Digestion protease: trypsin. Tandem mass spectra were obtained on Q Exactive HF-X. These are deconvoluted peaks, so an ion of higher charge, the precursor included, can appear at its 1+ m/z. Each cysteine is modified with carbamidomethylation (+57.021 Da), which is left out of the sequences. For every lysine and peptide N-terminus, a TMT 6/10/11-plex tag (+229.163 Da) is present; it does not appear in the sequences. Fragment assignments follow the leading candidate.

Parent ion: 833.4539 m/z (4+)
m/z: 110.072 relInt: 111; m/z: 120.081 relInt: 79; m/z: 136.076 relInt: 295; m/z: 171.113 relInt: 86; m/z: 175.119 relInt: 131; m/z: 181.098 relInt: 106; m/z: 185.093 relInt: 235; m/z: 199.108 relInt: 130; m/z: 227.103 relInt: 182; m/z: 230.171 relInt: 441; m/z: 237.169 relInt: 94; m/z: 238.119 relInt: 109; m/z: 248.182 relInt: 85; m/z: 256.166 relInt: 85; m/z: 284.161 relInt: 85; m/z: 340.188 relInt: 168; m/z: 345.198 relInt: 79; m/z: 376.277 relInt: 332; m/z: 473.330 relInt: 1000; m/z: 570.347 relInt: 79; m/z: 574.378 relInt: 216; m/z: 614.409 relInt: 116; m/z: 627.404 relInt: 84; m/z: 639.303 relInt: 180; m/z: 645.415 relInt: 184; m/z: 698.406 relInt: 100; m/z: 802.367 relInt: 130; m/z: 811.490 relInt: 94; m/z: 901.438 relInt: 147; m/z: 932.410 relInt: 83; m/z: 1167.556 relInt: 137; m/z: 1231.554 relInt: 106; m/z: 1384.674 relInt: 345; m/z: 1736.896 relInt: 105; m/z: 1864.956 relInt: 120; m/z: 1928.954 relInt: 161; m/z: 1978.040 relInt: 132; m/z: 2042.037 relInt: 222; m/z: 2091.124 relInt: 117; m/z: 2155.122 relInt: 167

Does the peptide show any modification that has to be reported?
Modified: yes (oxidation on M3).

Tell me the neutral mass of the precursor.
Using (m/z − 1.00728) × 4, the mass is 3329.786 Da.

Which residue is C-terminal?
Lysine (K).

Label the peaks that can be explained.
- 120.081: immonium F
- 136.076: immonium Y
- 171.113: internal LG
- 181.098: internal PT-H2O
- 199.108: internal PT
- 230.171: intact tag
- 237.169: y2 2+
- 345.198: b1
- 376.277: y1
- 473.330: y2
- 570.347: internal DPK
- 574.378: y3
- 627.404: y4-H2O
- 639.303: b3
- 645.415: y4
- 698.406: internal QDPK
- 802.367: b4
- 811.490: internal PKDQL
- 901.438: b5
- 1167.556: b8-CH4SO
- 1231.554: b8
- 1736.896: b11-CH4SO
- 1864.956: b12-CH4SO
- 1928.954: b12
- 1978.040: b13-CH4SO
- 2042.037: b13
- 2091.124: b14-CH4SO
- 2155.122: b14

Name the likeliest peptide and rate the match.
  DFM(+15.99)YVSQDPKDQLLLGPTYATPK (99%)

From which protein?
Trifunctional enzyme subunit beta, mitochondrial (HADHB, P55084), residues 339 to 361.

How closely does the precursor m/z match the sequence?
Calculated m/z: 833.4529; error: +1.2 ppm.

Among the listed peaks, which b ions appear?
b1, b3, b4, b5, b8, b12, b13 and b14.